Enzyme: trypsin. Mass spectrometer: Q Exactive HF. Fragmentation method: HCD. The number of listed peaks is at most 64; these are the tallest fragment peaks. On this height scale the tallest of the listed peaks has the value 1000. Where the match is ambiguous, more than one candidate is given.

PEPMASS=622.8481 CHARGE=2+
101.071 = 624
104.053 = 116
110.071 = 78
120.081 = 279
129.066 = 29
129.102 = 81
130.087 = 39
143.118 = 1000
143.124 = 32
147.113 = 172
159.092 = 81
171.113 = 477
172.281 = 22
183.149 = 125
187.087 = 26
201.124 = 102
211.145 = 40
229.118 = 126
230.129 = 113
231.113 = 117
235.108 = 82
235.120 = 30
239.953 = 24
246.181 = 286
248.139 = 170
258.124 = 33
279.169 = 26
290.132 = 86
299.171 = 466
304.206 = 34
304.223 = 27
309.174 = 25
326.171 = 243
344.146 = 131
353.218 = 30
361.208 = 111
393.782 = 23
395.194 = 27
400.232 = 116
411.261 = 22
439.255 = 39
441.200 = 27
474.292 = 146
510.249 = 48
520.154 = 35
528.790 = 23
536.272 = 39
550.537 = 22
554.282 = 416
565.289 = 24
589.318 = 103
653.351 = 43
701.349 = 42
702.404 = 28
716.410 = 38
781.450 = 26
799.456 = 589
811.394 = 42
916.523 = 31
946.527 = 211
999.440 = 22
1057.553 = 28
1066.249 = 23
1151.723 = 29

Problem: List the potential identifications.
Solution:
  GIQFPLDLDVK 99%

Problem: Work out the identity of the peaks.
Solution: immonium Q 101.071 | immonium F 120.081 | y1-H2O 129.102 | y1-NH3 130.087 | a2 143.118 | y1 147.113 | b2 171.113 | int PL-CO 183.149 | int LD-CO 201.124 | int PL 211.145 | int LD 229.118 | y2 246.181 | b3 299.171 | int PLD 326.171 | int DLD 344.146 | y3 361.208 | y7 2+ 400.232 | int PLDL 439.255 | y4 474.292 | y9-H2O 2+ 528.790 | int PLDLD 554.282 | y5 589.318 | int PLDLDV 653.351 | y6 702.404 | y7-H2O 781.450 | y7 799.456 | y8 946.527 | y9-NH3 1057.553

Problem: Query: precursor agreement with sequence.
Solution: A theoretical m/z of 622.8479 puts the error at +0.3 ppm.

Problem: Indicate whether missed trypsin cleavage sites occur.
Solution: No missed cleavages.